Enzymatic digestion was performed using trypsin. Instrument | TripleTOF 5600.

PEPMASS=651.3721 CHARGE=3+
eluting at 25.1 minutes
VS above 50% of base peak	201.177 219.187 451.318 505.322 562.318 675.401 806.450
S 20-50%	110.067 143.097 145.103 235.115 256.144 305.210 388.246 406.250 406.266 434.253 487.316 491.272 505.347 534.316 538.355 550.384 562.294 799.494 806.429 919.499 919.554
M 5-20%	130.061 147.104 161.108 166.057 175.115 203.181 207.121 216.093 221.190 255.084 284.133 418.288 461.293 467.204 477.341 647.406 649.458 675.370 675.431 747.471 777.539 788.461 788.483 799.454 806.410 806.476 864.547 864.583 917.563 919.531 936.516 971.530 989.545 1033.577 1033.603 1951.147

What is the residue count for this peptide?
12 residues.

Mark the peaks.
305.210 (cleaved tag); 406.266 (a1); 434.253 (b1); 451.318 (y1); 491.272 (b2); 534.316 (a3); 538.355 (y2); 562.318 (b3); 647.406 (a4); 675.401 (b4); 799.454 (y4); 806.429 (b5); 919.499 (y5-NH3); 919.531 (b6); 936.516 (y5); 1033.577 (y6)

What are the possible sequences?
(+304.21)-EGALMLPHFNSK(+304.21) (confident)